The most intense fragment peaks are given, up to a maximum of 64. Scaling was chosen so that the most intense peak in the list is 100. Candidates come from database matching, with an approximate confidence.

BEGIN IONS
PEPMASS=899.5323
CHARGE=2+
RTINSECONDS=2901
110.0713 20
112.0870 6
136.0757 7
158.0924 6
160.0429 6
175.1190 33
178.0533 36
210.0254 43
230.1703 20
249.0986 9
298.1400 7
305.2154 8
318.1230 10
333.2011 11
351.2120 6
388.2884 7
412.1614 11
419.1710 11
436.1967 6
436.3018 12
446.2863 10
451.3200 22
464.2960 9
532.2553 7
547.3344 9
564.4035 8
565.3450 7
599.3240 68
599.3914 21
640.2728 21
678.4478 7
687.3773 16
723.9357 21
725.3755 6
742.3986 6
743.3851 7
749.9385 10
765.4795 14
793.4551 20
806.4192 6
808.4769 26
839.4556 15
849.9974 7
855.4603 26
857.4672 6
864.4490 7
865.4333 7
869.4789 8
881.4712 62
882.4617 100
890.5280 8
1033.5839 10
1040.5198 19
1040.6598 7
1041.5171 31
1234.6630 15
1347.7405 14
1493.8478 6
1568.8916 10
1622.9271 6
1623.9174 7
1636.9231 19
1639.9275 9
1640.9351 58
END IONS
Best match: VLSGEDK(+304.21)SNIK(+304.21) (confidence 99%)
Chemical formula: C66[13C]14H138N16[15N]4O25
Calculated monoisotopic mass: 1797.0493 Da
Measured neutral mass: 1797.050 Da
Residues whose order the peaks leave open: G4-D6
Annotated peaks:
mz,ion
451.3200,y1
564.4035,y2
678.4478,y3
765.4795,y4
599.3914,y5²⁺
749.9385,y8²⁺
793.4551,y9²⁺
849.9974,y10²⁺
1033.5839,b7
1234.6630,b9
1347.7405,b10
890.5280,p-H2O²⁺
305.2154,whole tag

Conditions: Species listed for the study: Acyrthosiphon pisum and Mus musculus. Conditions of this sample: material: tissue membrane protein fraction (pooled TMT mix of six tissues); tmt channels: kidney, heart, brain, liver, brown adipose tissue, white adipose tissue (2 replicates each), tissue mixture; extract: SDC-ACE enriched de-palmitoylated peptides; method: TMTpro labelling, high pH RP fractionation, Orbitrap Exploris 480, HCD; fraction: high pH fraction 04. Proteins were proteolysed with trypsin. Dissociation method: HCD.